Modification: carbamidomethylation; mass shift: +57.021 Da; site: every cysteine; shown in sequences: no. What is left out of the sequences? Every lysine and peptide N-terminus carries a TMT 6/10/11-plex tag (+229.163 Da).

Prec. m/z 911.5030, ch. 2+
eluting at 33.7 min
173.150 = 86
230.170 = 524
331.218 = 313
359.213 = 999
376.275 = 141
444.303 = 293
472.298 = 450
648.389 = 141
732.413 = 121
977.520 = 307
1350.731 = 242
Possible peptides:
* EIPYIGGNTNTGK, almost certain
Molecular formula: C75[13C]8H134N18[15N]2O25
Monoisotopic mass: 1821.0038 Da
Mass error: -6.8 ppm
Intensity explained: 98%
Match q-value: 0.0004
Protein: Cochlin isoform X1 (coch, A0AC58HMA5)
Residues: 239-251
Organism: Danio rerio
Matched peaks: 230.170 (intact tag), 331.218 (a1), 359.213 (b1), 376.275 (y1), 444.303 (a2), 472.298 (b2), 648.389 (y4), 732.413 (b4), 977.520 (y8), 1350.731 (y11)

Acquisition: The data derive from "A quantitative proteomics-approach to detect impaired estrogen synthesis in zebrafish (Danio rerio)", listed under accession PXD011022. The biological material was derived from Danio rerio. Peptides were produced with trypsin as the protease. Source instrument: Q Exactive.